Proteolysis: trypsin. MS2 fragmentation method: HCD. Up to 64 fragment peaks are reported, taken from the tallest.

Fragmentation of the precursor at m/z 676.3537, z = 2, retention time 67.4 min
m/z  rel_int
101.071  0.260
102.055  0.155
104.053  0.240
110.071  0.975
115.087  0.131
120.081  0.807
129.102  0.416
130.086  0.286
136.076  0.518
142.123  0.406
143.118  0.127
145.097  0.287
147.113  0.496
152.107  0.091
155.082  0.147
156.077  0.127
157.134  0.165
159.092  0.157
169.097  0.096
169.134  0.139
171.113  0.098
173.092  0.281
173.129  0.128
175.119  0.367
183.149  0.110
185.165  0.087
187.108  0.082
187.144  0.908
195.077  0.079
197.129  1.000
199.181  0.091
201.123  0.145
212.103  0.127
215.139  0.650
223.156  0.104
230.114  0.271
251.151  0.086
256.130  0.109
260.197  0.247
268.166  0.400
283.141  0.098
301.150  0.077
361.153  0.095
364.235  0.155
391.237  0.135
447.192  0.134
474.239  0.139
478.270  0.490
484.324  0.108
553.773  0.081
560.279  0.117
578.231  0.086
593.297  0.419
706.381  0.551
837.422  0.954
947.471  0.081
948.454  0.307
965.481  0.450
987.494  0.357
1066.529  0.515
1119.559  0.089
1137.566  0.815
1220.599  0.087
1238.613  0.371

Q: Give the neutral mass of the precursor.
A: Subtract 1.00728 from the m/z and multiply the result by 2: 1350.693 Da.

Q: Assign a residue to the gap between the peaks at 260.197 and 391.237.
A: The observed gap, 131.040, agrees with the residue mass of methionine (M), 131.040.

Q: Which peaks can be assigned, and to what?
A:
147.113,y1 +K
260.197,y2 +I
391.237,y3 +M
478.270,y4 +S
593.297,y5 +D
706.381,y6 +L
837.422,y7 +M
965.481,y8 +Q
1066.529,y9 +T
1137.566,y10 +A
1238.613,y11 +T
215.139,b2 +IT
129.102,y1-H2O
130.086,y1-NH3
947.471,y8-H2O
948.454,y8-NH3
474.239,y8-H2O^2
1119.559,y10-H2O
560.279,y10-H2O^2
1220.599,y11-H2O
197.129,b2-H2O
268.166,b3-H2O
187.144,a2
145.097,int(TA-CO)
155.082,int(TA-H2O)
173.092,int(TA)
212.103,int(TQ-H2O)
230.114,int(TQ)
283.141,int(ATQ-H2O)
301.150,int(ATQ)
361.153,int(TQM)
447.192,int(MLDS)
101.071,Q immonium
104.053,M immonium

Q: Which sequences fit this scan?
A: ITATQMLDSMIK, very high